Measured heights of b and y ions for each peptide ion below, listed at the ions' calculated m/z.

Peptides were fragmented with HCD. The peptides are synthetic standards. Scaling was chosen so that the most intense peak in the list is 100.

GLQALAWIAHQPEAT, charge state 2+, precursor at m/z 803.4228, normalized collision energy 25
120.066	4	y1
171.113	15	b2
191.103	12	y2
299.171	70	b3
370.208	100	b4
417.198	50	y4
483.293	78	b5
545.257	14	y5
554.330	83	b6
595.327	6	b11²⁺
643.854	5	b12²⁺
682.315	52	y6
708.375	40	b13²⁺
718.370	10	y13²⁺
740.409	47	b7
743.894	37	b14²⁺
753.353	55	y7
853.493	28	b8
866.437	49	y8
924.530	22	b9
1052.516	87	y9
1061.589	15	b10
1123.553	94	y10
1189.648	44	b11
1236.637	27	y11
1307.674	20	y12
1415.743	7	b13

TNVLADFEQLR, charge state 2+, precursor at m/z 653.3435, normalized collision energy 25
175.119	6	y1
216.098	100	b2
288.203	4	y2
315.166	82	b3
416.262	6	y3
428.250	15	b4
496.264	2	y8²⁺
499.287	6	b5
545.304	9	y4
545.798	4	y9²⁺
614.314	3	b6
692.373	15	y5
807.400	34	y6
878.437	70	y7
991.521	55	y8
1090.589	18	y9

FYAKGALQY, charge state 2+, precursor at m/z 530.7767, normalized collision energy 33
182.081	100	y1
284.150	18	b5²⁺
310.140	13	y2
311.139	43	b2
319.668	2	b6²⁺
376.211	5	b7²⁺
382.176	13	b3
423.224	3	y3
440.240	2	b8²⁺
510.271	4	b4
567.293	6	b5
638.330	52	b6
679.377	13	y6
750.414	57	y7
751.414	73	b7
879.472	12	b8
913.478	13	y8

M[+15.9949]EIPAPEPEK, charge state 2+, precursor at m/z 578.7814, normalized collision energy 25
277.085	26	b2
373.208	7	y3
384.200	4	y7²⁺
390.169	60	b3
440.742	1	y8²⁺
558.259	1	b5
599.304	10	y5
670.341	2	y6
767.393	100	y7
880.477	9	y8
1009.520	1	y9

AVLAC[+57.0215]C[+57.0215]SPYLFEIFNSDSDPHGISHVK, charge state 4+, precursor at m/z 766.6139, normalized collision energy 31
147.113	36	y1
171.113	27	b2
246.181	9	y2
284.197	27	b3
355.234	9	b4
389.222	18	y7²⁺
437.748	36	y8²⁺
470.272	27	y4
538.778	18	y10²⁺
596.291	9	y11²⁺
639.807	36	y12²⁺
696.829	36	y13²⁺
762.327	27	b7
770.363	64	y14²⁺
826.905	36	y15²⁺
874.489	100	y8
891.426	18	y16²⁺
964.961	9	y17²⁺
989.516	9	y9
1022.443	36	b9
1135.527	27	b10
1191.575	9	y11
1278.607	18	y12

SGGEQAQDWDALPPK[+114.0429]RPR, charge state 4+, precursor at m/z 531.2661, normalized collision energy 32
145.061	4	b2
175.119	4	y1
202.082	4	b3
272.172	2	y2
288.844	3	y6³⁺
331.125	10	b4
384.235	5	y5²⁺
428.273	2	y3
432.762	71	y6²⁺
459.183	12	b5
489.304	20	y7²⁺
524.822	56	y8²⁺
530.221	10	b6
531.615	3	y12³⁺
582.336	100	y9²⁺
658.279	2	b7
675.375	42	y10²⁺
732.889	39	y11²⁺
767.464	3	y5
773.306	8	b8
796.918	7	y12²⁺
832.437	4	y13²⁺
864.516	8	y6

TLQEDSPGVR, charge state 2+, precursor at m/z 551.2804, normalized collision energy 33
175.119	12	y1
215.139	38	b2
258.150	3	y5²⁺
274.187	2	y2
331.209	8	y3
343.198	9	b3
428.262	52	y4
444.215	13	y8²⁺
472.240	3	b4
500.757	3	y9²⁺
515.294	54	y5
630.321	43	y6
759.363	74	y7
887.422	100	y8
1000.506	2	y9

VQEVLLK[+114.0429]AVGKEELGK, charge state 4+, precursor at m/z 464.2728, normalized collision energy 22
147.113	2	y1
204.134	4	y2
228.134	32	b2
317.218	5	y3
352.203	2	y6²⁺
357.177	17	b3
380.714	20	y7²⁺
391.559	25	y10³⁺
427.263	3	b11³⁺
429.254	41	y11³⁺
430.248	29	y8²⁺
446.261	4	y4
456.245	35	b4
462.779	5	b7²⁺
465.766	100	y9²⁺
466.949	26	y12³⁺
499.971	8	y13³⁺
513.291	2	b13³⁺
542.986	19	y14³⁺
569.329	32	b5
575.304	5	y5
585.672	26	y15³⁺
586.835	86	y10²⁺
643.377	66	y11²⁺
682.413	13	b6
699.919	23	y12²⁺
749.454	5	y13²⁺
760.420	7	y7
859.488	1	y8
930.525	1	y9
995.588	1	b8

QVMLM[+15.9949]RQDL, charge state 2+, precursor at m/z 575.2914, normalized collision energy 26
132.102	9	y1
228.134	33	b2
247.129	10	y2
359.175	10	b3
396.208	8	y6²⁺
452.231	3	b7²⁺
461.728	24	y7²⁺
509.744	18	b8²⁺
511.262	4	y8²⁺
531.289	30	y4
678.324	49	y5
791.408	48	y6
903.454	4	b7
922.448	100	y7
1021.517	6	y8

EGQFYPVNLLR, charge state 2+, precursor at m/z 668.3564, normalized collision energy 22
175.119	2	y1
288.203	2	y2
315.130	14	b3
356.229	3	y6²⁺
401.287	2	y3
437.761	3	y7²⁺
462.198	9	b4
515.330	4	y4
575.324	4	y9²⁺
603.835	1	y10²⁺
614.398	1	y5
625.262	16	b5
711.451	100	y6
874.515	31	y7
1021.583	23	y8